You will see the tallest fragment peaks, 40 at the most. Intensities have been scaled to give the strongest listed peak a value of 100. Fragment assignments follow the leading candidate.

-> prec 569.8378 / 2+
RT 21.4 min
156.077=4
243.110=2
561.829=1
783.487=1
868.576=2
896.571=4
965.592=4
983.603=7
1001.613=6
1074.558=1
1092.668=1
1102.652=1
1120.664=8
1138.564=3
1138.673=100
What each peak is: y1 +H at 156.077, y2 +S at 243.110, b6 at 783.487, b7 +L at 896.571, b8 +S at 983.603, b8-H2O at 965.592, a7 at 868.576, precursor at 1138.673
Rank 1: KLREKQLSH
Chance of being right: 0.90
Modified residues: none | Formula: C49H87N17O14 | Monoisotopic mass: 1137.6618 Da | Mass error: -0.7 ppm | Matched intensity: 86% | Cleavages seen: 3 of 8 | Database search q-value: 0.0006 | Observed mass: 1137.661 Da

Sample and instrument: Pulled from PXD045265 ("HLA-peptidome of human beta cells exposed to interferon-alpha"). Species: Homo sapiens. Immunopeptidomics of the human ECN90 beta-cell line, resting or exposed to interferon-alpha, to see how the cytokine changes the HLA class I peptide repertoire. Only interferon-alpha-treated runs are present in this subset, with biological replicates split into odd and even HPLC fractions. Sample details: strain: ECN90 beta-cell line; material: pancreatic beta cells; treatment: interferon-alpha; fraction: odd HPLC fractions pool. The workflow contained no protease digestion step. The mass spectrometer used for acquisition was Q Exactive HF.